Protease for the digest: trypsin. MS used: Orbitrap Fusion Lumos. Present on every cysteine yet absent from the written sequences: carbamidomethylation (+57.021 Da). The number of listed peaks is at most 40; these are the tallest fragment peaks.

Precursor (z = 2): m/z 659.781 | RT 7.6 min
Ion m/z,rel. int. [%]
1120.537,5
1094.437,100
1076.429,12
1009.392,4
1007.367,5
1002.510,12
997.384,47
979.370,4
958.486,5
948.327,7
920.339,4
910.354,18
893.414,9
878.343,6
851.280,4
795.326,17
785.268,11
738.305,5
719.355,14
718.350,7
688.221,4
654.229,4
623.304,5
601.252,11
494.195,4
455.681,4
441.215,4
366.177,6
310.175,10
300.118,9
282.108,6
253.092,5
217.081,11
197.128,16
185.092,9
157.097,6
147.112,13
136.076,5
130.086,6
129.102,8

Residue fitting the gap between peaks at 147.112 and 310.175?
The separation is 163.063, consistent with tyrosine (Y) at residue mass 163.063.

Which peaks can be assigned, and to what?
y1 +K 147.112
y2 +Y 310.175
y3 +M 441.215
y4 +C 601.252
y5 +H 738.305
y6 +G 795.326
y7 +D 910.354
y7++ 455.681
y8 +S 997.384
y9 +P 1094.437
b8 878.343
b9 +M 1009.392
y1-H2O 129.102
y1-NH3 130.086
y8-H2O 979.370
y9-H2O 1076.429
a2 197.128
internal PS-CO 157.097
internal PS 185.092
internal PSD-H2O 282.108
internal PSD 300.118
internal PSDGH 494.195
internal PSDGHC 654.229
imm Y 136.076

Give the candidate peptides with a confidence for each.
[Gln->pyro-Glu]-QIPSDGHCMYK
Confidence in the match: firm

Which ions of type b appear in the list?
b8 and b9.

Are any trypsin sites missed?
No missed sites.

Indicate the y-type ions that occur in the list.
y1, y2, y3, y4, y5, y6, y7, y8 and y9.